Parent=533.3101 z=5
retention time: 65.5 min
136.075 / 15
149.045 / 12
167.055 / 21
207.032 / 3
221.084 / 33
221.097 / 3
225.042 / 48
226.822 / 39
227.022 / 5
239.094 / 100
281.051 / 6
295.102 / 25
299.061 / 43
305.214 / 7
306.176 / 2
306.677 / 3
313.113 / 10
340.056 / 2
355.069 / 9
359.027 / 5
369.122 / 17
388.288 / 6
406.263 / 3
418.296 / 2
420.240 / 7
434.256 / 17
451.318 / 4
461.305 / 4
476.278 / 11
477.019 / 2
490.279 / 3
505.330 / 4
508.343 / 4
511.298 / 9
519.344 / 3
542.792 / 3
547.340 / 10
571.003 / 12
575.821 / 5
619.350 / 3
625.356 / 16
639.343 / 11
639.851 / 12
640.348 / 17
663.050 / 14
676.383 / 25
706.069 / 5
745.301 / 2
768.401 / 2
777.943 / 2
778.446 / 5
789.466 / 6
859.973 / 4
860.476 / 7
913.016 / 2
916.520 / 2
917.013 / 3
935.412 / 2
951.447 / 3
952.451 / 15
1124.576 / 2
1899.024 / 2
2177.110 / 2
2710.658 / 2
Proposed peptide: [TMTpro]-EIEIYK[TMTpro]QELRDEGK[TMTpro] (99%)
Mods: a TMTpro tag on the N-terminus, a TMTpro tag on K6 and a TMTpro tag on K14; Molecular formula: C100[13C]21H199N23[15N]6O36; Theoretical neutral mass: 2661.5159 Da; Error: -0.7 ppm; Share of listed intensity explained: 27%; Bond coverage: 10 of 13; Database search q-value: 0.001; Neutral mass: 2661.514 Da; Order not fixed by the main ion series: L9-E12
Interpreted peaks: 136.075 is immonium Y, 305.214 is tag ion, 406.263 is a1, 434.256 is b1, 451.318 is y1, 508.343 is y2, 511.298 is y6++, 519.344 is a2, 547.340 is b2, 571.003 is y9+++, 575.821 is y7++, 625.356 is y10+++, 639.851 is y8++, 640.348 is y8++ iso1, 663.050 is y11+++, 676.383 is b3, 706.069 is y12+++, 789.466 is b4

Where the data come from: Proteolytic enzyme: trypsin. Instrument | Orbitrap Fusion Lumos.